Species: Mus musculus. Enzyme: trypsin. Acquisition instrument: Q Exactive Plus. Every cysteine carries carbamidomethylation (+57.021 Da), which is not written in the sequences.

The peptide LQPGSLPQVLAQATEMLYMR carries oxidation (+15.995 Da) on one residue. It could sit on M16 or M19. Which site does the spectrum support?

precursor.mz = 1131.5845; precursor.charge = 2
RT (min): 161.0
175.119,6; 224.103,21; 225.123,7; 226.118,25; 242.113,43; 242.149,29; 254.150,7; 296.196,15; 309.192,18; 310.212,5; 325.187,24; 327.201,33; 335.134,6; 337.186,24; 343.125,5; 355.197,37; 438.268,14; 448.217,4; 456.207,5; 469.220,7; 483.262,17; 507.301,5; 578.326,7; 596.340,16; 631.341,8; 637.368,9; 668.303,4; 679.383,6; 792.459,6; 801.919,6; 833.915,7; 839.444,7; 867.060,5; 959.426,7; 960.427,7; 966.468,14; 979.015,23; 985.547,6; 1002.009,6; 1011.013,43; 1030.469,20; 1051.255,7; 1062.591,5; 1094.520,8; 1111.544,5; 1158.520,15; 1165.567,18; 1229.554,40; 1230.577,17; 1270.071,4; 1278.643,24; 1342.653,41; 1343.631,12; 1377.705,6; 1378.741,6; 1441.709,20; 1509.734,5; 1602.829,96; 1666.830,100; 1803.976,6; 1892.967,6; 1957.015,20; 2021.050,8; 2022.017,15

Supporting ion data: y3 at 469.220 and b18 at 1957.015. Fit: M16, not M19. The position is M16, as in LQPGSLPQVLAQATEM(+15.99)LYMR.

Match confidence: 0.95
Matched peaks: y14 at 1666.830; y14-CH4SO at 1602.829; internal PGS at 242.113; y18^2+ at 1011.013; y11 at 1342.653; y10 at 1229.554; internal PGSL at 355.197; b2 at 242.149; internal PQV at 325.187; y11-CH4SO at 1278.643; y18-CH4SO^2+ at 979.015; internal PGS-H2O at 224.103; y8 at 1030.469; b18 at 1957.015; y12 at 1441.709; y10-CH4SO at 1165.567; b5 at 483.262; b6 at 596.340; y9 at 1158.520; y8-CH4SO at 966.468; internal LPQV at 438.268; internal PQVLAQ at 637.368; y18 at 2021.050; y7 isotope at 960.427; b2-NH3 at 225.123; y7 at 959.426; b6-H2O at 578.326; y14^2+ at 833.915; y3 at 469.220; y18-H2O^2+ at 1002.009; y14-CH4SO^2+ at 801.919; y1 at 175.119